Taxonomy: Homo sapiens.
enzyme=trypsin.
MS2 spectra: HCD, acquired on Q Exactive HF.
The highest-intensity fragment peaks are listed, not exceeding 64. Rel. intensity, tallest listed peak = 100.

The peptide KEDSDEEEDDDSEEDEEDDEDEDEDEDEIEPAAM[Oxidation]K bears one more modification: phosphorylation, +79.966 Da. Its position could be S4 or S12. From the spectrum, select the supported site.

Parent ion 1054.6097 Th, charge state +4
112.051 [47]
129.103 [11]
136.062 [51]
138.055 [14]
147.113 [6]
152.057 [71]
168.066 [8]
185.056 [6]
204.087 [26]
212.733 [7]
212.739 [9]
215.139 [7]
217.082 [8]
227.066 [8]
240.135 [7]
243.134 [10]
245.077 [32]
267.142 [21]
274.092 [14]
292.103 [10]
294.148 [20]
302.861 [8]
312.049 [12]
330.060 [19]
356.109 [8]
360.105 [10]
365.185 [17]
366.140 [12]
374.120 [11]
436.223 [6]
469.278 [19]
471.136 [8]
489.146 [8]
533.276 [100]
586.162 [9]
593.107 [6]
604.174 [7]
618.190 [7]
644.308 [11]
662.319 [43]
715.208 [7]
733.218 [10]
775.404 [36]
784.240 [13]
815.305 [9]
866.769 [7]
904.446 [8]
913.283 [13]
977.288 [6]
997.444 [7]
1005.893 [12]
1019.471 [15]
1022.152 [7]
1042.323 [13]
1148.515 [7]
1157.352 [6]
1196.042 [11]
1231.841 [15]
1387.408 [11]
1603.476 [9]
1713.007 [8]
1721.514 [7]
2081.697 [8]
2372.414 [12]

S4 is the modified position, so the peptide reads KEDS[Phospho]DEEEDDDSEEDEEDDEDEDEDEDEIEPAAM[Oxidation]K. The evidence from b6 at 784.240, b7 at 913.283 and b8 at 1042.323 fits S4 and not S12.

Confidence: 0.99
Fragment annotation: 129.103 y1-H2O, 147.113 y1, 240.135 b2-H2O, 267.142 y5^2, 294.148 y2, 356.109 internal DEE-H2O, 360.105 internal EDD, 365.185 y3, 374.120 internal DEE, 436.223 y4, 469.278 y5-CH4SO, 489.146 internal EEDD, 533.276 y5, 644.308 y6-H2O, 662.319 y6, 775.404 y7, 784.240 b6, 815.305 b7-H3PO4, 866.769 b14^2, 904.446 y8, 913.283 b7, 1019.471 y9, 1042.323 b8, 1148.515 y10, 1157.352 b9, 1387.408 b11, 1603.476 b13